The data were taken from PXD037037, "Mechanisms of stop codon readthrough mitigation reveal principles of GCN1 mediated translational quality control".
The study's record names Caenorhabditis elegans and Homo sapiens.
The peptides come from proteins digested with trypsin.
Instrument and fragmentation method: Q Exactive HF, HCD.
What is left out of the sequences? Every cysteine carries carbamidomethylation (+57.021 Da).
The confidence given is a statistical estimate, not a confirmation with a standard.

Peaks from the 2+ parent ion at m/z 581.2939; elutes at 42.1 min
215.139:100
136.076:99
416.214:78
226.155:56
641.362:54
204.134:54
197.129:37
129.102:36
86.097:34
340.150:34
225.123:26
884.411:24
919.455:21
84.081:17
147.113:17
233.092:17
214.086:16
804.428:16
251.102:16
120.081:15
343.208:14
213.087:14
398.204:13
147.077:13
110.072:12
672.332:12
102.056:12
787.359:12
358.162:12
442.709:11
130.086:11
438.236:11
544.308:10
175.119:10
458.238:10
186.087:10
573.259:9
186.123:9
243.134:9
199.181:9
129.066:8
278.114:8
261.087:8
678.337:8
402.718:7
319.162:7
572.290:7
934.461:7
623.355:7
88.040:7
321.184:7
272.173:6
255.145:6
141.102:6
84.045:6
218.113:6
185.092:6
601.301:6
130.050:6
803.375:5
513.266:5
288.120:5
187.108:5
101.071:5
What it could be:
1) EIDYPKPDGK, confident, 99%
Modified residues: none | Chemical formula: C52H80N12O18 | Theoretical neutral mass: 1160.5714 Da | Precursor error: +1.6 ppm | Matched intensity: 70% | From protein: Electron transfer flavoprotein-ubiquinone oxidoreductase, mitochondrial (let-721, Q11190) | Position in protein: 483-492 | Taxon: Caenorhabditis elegans | Observed mass: 1160.573 Da | Stretches of unproven order: E1-I2
Interpreted peaks:
* 84.045 = E-H2O immonium
* 84.081 = K-NH3 immonium
* 86.097 = L/I immonium
* 88.040 = D immonium
* 102.056 = a1
* 129.102 = y1-H2O
* 130.086 = y1-NH3
* 136.076 = Y immonium
* 147.113 = y1
* 185.092 = PD-CO internal
* 186.123 = y2-H2O
* 187.108 = y2-NH3
* 204.134 = y2
* 213.087 = PD internal
* 215.139 = a2
* 225.123 = b2-H2O
* 226.155 = PK internal
* 243.134 = b2
* 319.162 = y3
* 321.184 = y6^2
* 340.150 = b3-H2O
* 358.162 = b3
* 398.204 = y4-H2O
* 402.718 = y7^2
* 416.214 = y4
* 438.236 = PKPD internal
* 544.308 = y5
* 572.290 = parent-H2O^2
* 623.355 = y6-H2O
* 641.362 = y6
* 804.428 = y7
* 919.455 = y8